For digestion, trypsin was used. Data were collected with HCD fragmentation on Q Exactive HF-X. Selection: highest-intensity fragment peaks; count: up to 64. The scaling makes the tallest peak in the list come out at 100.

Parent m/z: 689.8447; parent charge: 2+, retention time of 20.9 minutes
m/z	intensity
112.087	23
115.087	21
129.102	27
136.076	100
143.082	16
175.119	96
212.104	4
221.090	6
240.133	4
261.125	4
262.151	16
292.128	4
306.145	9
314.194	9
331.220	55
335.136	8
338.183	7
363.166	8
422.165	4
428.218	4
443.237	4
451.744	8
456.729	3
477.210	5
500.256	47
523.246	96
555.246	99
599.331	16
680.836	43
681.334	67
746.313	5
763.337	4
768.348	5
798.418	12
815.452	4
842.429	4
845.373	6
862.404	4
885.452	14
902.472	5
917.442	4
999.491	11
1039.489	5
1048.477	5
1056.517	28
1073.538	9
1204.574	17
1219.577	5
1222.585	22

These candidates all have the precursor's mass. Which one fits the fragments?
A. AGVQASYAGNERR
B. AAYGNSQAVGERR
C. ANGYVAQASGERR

Answer: B

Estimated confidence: 0.99
What each peak is: y(1) (175.119), y(2) (331.220), y(7) (815.452), y(8) (902.472), y(8)²⁺ (451.744), y(10) (1073.538), b(2) (143.082), b(3) (306.145), b(4) (363.166), b(5) (477.210), b(8) (763.337), b(9) (862.404), b(11) (1048.477), b(12) (1204.574), y(2)-NH3 (314.194), y(3)-NH3 (443.237), y(4)-NH3 (500.256), y(5)-NH3 (599.331), y(7)-NH3 (798.418), y(8)-NH3 (885.452), y(9)-NH3 (999.491), y(10)-NH3 (1056.517), y(11)-NH3 (1219.577), b(8)-NH3 (746.313), b(9)-NH3 (845.373), a(2) (115.087), precursor-H2O²⁺ (680.836), precursor-NH3²⁺ (681.334), int YG (221.090), int AYG (292.128), int YGN (335.136), int YGNS (422.165), immonium R-NH3 (112.087), immonium Y (136.076)